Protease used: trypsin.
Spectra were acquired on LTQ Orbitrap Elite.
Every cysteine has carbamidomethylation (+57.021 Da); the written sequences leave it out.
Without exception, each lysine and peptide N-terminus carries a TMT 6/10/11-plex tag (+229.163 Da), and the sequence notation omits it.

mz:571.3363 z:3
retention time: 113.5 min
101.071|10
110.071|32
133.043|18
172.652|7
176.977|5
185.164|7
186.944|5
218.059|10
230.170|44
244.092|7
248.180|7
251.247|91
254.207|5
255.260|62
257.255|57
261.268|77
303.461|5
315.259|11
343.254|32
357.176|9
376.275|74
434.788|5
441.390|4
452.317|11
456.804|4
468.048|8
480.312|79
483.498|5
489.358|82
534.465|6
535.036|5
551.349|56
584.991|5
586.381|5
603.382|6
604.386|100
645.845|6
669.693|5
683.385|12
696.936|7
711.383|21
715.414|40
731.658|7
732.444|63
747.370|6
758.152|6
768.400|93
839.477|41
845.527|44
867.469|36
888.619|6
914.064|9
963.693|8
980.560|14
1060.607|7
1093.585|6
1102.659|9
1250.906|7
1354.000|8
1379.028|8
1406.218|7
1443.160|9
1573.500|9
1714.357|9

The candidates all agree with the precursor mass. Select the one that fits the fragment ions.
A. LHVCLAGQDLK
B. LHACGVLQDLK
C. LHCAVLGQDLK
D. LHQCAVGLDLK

It's B: LHACGVLQDLK. Matched b and y fragment ions: 7 for A, 12 for B, 8 for C and 6 for D.

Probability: 99%
Peak annotations: y1 at 376.28, y2 at 489.36, y3 at 604.39, y4 at 732.44, y5 at 845.53, b1 at 343.25, b2 at 480.31, b3 at 551.35, b4 at 711.38, b5 at 768.40, b6 at 867.47, b7 at 980.56, y3-H2O at 586.38, y4-NH3 at 715.41, a1 at 315.26, a2 at 452.32, a4 at 683.39, a6 at 839.48, internal-CG at 218.06, internal-QD at 244.09, internal-LQD at 357.18, immonium Q at 101.07, immonium H at 110.07, immonium C(cam) at 133.04, whole tag at 230.17